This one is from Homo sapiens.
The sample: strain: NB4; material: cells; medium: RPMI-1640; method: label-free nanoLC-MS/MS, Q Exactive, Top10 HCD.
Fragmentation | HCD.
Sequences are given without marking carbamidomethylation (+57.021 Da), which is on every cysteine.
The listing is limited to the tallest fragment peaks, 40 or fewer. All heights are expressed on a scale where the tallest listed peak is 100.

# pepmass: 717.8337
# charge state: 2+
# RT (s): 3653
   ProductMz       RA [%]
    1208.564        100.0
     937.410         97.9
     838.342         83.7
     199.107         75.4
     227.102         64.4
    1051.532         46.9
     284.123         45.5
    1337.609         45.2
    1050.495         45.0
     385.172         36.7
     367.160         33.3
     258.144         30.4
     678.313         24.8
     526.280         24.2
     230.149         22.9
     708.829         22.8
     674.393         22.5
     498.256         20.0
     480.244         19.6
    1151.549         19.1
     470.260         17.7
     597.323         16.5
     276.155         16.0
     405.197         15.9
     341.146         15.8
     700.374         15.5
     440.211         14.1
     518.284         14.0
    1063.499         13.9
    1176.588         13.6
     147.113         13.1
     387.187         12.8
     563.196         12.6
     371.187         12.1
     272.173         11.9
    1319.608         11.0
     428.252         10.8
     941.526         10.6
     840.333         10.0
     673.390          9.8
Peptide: PEGTIVCCLEEK (almost certain)
Mods: only the fixed ones | Chemical formula: C59H99N15O22S2 | Theoretical neutral mass: 1433.6531 Da | Matched intensity: 78% | Bonds covered: 11 of 11 | Protein: Large ribosomal subunit protein uL2 (RPL8, P62917) | Observed mass: 1433.653 Da
Fragment assignments: 147.113 is y1 | 199.107 is a2 | 227.102 is b2 | 258.144 is y2-H2O | 276.155 is y2 | 284.123 is b3 | 367.160 is b4-H2O | 385.172 is b4 | 387.187 is y3-H2O | 405.197 is y3 | 470.260 is a5 | 480.244 is b5-H2O | 498.256 is b5 | 518.284 is y4 | 563.196 is internal CCLE | 597.323 is b6 | 678.313 is y5 | 708.829 is parent-H2O 2+ | 838.342 is y6 | 937.410 is y7 | 1050.495 is y8 | 1151.549 is y9 | 1208.564 is y10 | 1319.608 is y11-H2O | 1337.609 is y11